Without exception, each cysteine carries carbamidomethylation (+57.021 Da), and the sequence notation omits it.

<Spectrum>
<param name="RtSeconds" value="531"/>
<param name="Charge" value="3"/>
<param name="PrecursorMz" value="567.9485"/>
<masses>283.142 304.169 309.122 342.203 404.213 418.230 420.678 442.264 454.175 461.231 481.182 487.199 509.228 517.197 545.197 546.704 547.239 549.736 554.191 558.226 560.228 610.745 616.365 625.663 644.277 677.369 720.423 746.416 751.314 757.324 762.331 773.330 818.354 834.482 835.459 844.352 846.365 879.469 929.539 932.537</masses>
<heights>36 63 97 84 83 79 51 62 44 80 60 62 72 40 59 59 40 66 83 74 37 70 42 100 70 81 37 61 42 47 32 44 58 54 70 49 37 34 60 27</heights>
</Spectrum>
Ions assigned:
404.213: y4
616.365: y6 +LV
929.539: y9 +AIE
545.197: b4
644.277: b5 +V
844.352: b7 +EA
Top candidate: HEDYVEAIELVEAGK
Posterior probability: 0.90
PTMs: none
Molecular formula: C75H116N18O27
Precursor mass error: -1.2 ppm
Bond coverage: 6 of 14
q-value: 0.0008
Protein match: Alcohol dehydrogenase GroES domain protein (Cthe_0388, A3DCE7)
Protein positions: 288-302
Organism: Acetivibrio thermocellus
Residues whose order the peaks leave open: H1-Y4, I8-E9, L10-V11, E12-K15

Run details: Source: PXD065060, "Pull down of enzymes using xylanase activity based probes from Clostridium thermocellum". Sample: Acetivibrio thermocellus DSM 2360. Sample details: strain: DSM 2360; material: secretome; medium: MTC medium with cellobiose. enzyme=trypsin. The experiment used timsTOF HT as its mass spectrometer.